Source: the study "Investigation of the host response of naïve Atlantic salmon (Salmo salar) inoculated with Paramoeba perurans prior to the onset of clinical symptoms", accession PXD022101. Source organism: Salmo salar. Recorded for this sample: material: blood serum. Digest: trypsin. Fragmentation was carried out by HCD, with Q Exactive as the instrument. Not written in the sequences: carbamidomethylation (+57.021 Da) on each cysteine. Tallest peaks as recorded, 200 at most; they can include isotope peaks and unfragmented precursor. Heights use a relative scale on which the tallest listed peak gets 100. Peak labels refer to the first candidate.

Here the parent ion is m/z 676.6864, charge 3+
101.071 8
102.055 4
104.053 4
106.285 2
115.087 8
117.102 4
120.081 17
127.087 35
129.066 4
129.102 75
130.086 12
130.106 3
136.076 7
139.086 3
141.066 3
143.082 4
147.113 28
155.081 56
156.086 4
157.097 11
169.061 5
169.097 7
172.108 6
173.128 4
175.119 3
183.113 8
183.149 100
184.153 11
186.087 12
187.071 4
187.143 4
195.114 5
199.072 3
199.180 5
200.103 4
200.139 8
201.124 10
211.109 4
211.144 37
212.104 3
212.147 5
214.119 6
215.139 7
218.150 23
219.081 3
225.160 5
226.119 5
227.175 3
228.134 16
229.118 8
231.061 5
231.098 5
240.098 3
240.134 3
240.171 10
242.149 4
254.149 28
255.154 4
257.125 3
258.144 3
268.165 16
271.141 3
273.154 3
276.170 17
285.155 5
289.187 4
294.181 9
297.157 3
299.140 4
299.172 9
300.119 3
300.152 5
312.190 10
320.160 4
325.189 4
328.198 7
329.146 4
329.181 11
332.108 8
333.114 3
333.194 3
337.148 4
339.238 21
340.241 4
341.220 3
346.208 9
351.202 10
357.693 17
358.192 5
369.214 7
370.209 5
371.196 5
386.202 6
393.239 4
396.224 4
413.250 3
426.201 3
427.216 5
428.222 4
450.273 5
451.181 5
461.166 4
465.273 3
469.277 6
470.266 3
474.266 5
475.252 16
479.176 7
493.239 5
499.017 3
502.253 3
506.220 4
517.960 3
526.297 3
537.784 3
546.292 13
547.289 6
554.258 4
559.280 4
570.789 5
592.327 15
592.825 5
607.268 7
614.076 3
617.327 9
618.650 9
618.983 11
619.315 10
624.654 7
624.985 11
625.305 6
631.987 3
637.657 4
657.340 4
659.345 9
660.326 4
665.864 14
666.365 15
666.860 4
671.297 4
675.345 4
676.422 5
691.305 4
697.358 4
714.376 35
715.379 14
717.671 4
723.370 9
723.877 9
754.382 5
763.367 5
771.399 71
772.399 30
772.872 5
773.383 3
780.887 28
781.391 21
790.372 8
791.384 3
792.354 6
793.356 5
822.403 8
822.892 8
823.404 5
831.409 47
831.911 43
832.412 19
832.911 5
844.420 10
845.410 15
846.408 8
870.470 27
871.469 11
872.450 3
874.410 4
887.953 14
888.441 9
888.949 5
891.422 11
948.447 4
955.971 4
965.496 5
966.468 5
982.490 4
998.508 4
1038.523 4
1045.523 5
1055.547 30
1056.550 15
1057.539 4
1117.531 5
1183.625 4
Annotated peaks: 147.113 is y1 +K | 218.150 is y2 +A | 346.208 is y3 +Q | 475.252 is y4 +E | 546.292 is y5 +A | 617.327 is y6 +A | 714.376 is y7 +P | 357.693 is y7^2 | 771.399 is y8 +G | 386.202 is y8^2 | 870.470 is y9 +V | 1055.547 is y11 +GQ | 592.327 is y12^2 +K | 665.864 is y13^2 +F | 723.370 is y14^2 +D | 780.887 is y15^2 +N(+0.98) | 831.409 is y16^2 +T | 887.953 is y17^2 +L | 624.654 is y18^3 +P | 157.097 is b2 +VG | 254.149 is b3 +P | 845.410 is b8 | 130.086 is y1-17 | 200.139 is y2-18 | 201.124 is y2-17 | 328.198 is y3-18 | 329.181 is y3-17 | 697.358 is y7-17 | 1038.523 is y11-17 | 657.340 is y13-17^2 | 822.403 is y16-18^2 | 822.892 is y16-17^2 | 139.086 is b2-18 | 450.273 is b5-18 | 570.789 is b11-18^2 | 129.102 is a2 | 115.087 is int. AA-28 | 127.087 is int. GP-28 | 143.082 is int. AA | 155.081 is int. GP | 169.097 is int. PA | 172.108 is int. QA-28 | 183.149 is int. PL-28 | 186.087 is int. GQ | 187.143 is int. LT-28 | 200.103 is int. QA | 211.144 is int. PL | 215.139 is int. LT | 226.119 is int. GPA | 228.134 is int. QV | 231.061 is int. N(+0.98)D | 240.134 is int. PAA | 268.165 is int. GPL | 276.170 is int. FK | 285.155 is int. GQV | 294.181 is int. PLT-18 | 297.157 is int. GPAA | 312.190 is int. PLT | 325.189 is int. VGPA | 329.146 is int. AEQ | 332.108 is int. TN(+0.98)D | 333.194 is int. FKG | 369.214 is int. GPLT | 413.250 is int. KGQV | 427.216 is int. PLTN(+0.98) | 479.176 is int. TN(+0.98)DF | 101.071 is imm Q | 102.055 is imm E | 120.081 is imm F | 130.106 is a2 iso1 | 156.086 is int. GP iso1 | 184.153 is int. PL-28 iso1 | 212.147 is int. PL iso1 | 255.154 is b3 iso1 | 333.114 is int. TN(+0.98)D iso1 | 358.192 is y7^2 iso1 | 592.825 is y12^2 iso1 | 624.985 is y18^3 iso1 | 666.365 is y13^2 iso1 | 715.379 is y7 iso1 | 723.877 is y14^2 iso1 | 772.399 is y8 iso1 | 781.391 is y15^2 iso1 | 831.911 is y16^2 iso1 | 832.412 is y16^2 iso2 | 832.911 is y16^2 iso3 | 846.408 is b8 iso1 | 871.469 is y9 iso1 | 1056.550 is y11 iso1
ID: VGPLTN(+0.98)DFKGQVGPAAEQAK, confident, 98%
Elemental formula: C89H142N24O30
Calculated mass: 2027.0324 Da
Share of listed intensity explained: 72%
Measured neutral mass: 2027.037 Da